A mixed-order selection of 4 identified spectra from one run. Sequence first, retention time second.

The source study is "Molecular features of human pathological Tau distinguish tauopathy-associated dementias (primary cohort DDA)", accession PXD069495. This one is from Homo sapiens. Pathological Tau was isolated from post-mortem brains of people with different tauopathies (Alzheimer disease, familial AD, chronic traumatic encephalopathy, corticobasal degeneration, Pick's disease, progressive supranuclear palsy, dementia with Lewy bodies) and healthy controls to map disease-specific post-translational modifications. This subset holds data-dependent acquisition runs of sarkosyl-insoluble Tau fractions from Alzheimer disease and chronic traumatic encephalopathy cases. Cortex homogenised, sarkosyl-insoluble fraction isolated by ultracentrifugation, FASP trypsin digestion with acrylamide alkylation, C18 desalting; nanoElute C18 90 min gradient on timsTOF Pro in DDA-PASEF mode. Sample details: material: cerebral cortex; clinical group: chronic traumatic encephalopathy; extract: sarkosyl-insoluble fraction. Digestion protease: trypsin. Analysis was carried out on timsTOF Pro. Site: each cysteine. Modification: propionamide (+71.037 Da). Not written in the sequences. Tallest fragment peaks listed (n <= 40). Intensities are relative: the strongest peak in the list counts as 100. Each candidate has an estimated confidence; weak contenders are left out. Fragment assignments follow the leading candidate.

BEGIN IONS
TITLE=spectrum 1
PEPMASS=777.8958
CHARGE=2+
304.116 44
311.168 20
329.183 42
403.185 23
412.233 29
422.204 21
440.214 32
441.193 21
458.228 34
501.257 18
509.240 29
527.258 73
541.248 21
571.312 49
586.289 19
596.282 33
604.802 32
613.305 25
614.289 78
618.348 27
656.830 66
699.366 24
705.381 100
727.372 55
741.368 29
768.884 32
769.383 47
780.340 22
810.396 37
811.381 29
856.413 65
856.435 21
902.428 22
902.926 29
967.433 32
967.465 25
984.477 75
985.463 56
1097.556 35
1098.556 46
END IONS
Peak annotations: 614.289 = y5 | 984.477 = y8 | 527.258 = y4 | 656.830 = y11^2 | 856.413 = y7 | 727.372 = y6 | 571.312 = b5 | 769.383 = p-NH3^2 | 1098.556 = y9 iso1 | 329.183 = LSQ internal | 810.396 = b7-H2O | 1097.556 = y9 | 458.228 = b4 | 596.282 = y5-H2O | 440.214 = b4-H2O | 967.433 = y8-NH3 | 604.802 = y10-NH3^2 | 768.884 = p-H2O^2 | 811.381 = b7-NH3 | 412.233 = y3 | 613.305 = y10^2 | 699.366 = b6 | 441.193 = b4-NH3
Sequence: ELSQLQELSN(deam)HQK, 95%
Elution time: 34.2 minutes

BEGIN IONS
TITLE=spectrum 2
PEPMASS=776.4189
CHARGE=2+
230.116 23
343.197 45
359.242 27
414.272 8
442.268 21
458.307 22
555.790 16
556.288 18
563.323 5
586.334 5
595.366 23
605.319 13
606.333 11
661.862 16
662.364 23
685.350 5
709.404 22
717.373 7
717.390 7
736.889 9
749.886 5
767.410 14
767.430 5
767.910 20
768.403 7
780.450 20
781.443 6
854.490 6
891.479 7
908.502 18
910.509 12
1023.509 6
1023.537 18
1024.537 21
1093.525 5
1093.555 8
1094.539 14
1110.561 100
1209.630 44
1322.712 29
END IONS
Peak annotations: 1110.561 = y10 | 343.197 = b3 | 1209.630 = y11 | 1322.712 = y12 | 359.242 = y3 | 662.364 = y12^2 iso1 | 595.366 = y5 | 230.116 = b2 | 458.307 = y4 | 709.404 = y6 | 1024.537 = y9 iso1 | 442.268 = b4 | 780.450 = y7 | 767.910 = p-NH3^2 | 556.288 = y10^2 iso1 | 1023.537 = y9 | 908.502 = y8 | 555.790 = y10^2 | 661.862 = y12^2 | 1094.539 = b10 | 767.410 = p-H2O^2 | 605.319 = y11^2 | 414.272 = a4 | 717.373 = y13-NH3^2 | 891.479 = y8-NH3 | 1093.525 = y10-NH3
Sequence: TQLVSDQANHVLAR, 99%
Elution time: 35.3 minutes

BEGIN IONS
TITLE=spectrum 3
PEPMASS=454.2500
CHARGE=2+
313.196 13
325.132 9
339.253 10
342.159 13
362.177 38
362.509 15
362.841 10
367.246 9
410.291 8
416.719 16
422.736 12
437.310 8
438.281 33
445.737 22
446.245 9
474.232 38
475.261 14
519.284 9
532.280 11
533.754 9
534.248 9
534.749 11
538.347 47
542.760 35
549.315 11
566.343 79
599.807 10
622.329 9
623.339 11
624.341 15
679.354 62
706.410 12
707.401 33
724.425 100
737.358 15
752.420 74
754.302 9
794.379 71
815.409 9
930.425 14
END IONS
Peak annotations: 724.425 = a6 | 566.343 = b5 | 752.420 = b6 | 538.347 = a5 | 438.281 = b4 | 445.737 = p-NH3^2 | 342.159 = y2 | 549.315 = b5-NH3 | 339.253 = a3 | 367.246 = b3 | 410.291 = a4
Sequence: RPIAQWH, 90%
Elution time: 14.8 minutes

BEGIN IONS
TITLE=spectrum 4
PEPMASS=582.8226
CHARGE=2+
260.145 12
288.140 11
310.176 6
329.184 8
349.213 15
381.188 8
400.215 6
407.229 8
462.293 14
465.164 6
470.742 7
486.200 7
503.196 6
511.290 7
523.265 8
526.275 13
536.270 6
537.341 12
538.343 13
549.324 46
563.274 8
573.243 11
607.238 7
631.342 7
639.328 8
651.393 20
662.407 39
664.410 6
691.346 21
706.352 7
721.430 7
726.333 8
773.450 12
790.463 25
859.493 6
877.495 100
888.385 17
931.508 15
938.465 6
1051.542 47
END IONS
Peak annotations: 877.495 = y8 | 1051.542 = y9 | 549.324 = y5 | 662.407 = y6 | 790.463 = y7 | 349.213 = y3 | 462.293 = y4 | 526.275 = y9^2 | 773.450 = y7-NH3 | 260.145 = a2 | 288.140 = b2 | 329.184 = SQL internal | 486.200 = b4-NH3 | 859.493 = y8-H2O
Sequence: ICSQLSLTTK, 99%
Elution time: 36.3 minutes